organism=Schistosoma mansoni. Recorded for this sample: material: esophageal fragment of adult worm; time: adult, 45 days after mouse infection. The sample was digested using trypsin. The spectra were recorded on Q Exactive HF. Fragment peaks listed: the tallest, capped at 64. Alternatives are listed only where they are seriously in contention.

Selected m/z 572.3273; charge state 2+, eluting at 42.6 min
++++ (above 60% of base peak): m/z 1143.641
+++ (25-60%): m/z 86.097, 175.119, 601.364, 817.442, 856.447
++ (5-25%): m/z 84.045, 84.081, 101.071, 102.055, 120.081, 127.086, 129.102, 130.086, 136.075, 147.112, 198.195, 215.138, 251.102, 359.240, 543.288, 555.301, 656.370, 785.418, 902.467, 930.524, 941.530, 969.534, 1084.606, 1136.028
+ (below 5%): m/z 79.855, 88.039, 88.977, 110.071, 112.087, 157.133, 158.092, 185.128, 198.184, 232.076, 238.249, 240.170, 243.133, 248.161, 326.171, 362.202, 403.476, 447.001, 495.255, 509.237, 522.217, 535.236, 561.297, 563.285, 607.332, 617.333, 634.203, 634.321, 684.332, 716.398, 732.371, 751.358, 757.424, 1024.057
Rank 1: [+57.0215]-RLTDLEALR (medium, 75%); or something unlisted (very low, 25%)
Observed mass: 1142.640 Da
Fragment matches: 175.12 is y(1)+, 359.24 is y(3)+, 601.36 is y(5)+, 716.40 is y(6)+, 817.44 is y(7)+, 930.52 is y(8)+, 543.29 is b(4)+, 656.37 is b(5)+, 785.42 is b(6)+, 856.45 is b(7)+, 969.53 is b(8)+, 158.09 is y(1)-NH3+, 757.42 is a(6)+, 1143.64 is precursor+, 157.13 is int. AL-CO, 185.13 is int. AL, 215.14 is int. LT, 243.13 is int. LE, 84.05 is imm E-H2O, 86.10 is imm L/I, 88.04 is imm D, 102.06 is imm E, 112.09 is imm R-NH3